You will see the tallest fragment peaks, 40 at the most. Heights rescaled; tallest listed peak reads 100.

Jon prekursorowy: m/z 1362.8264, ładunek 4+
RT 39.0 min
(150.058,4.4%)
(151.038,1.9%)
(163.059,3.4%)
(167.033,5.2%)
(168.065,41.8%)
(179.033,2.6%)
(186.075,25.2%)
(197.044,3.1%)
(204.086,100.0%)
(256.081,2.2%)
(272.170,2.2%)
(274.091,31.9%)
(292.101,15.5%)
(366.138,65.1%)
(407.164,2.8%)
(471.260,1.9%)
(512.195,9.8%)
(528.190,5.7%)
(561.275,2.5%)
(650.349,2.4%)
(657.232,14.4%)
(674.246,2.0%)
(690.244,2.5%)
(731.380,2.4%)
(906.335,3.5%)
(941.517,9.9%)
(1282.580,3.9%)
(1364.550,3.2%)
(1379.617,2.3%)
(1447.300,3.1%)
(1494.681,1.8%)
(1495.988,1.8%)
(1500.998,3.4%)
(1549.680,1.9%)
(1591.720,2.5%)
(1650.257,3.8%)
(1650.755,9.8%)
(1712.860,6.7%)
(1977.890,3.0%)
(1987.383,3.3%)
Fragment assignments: none made
Top candidate: no peptide assigned

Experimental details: Tissue samples come in paired C and N pieces from nine donors (G2–G10), possibly cancer and adjacent normal tissue. Plasma and RB samples were processed in triplicate with additional pretreatment variants (SMSC, RPR). The enzyme used for digestion was trypsin. Ion dissociation was performed by HCD.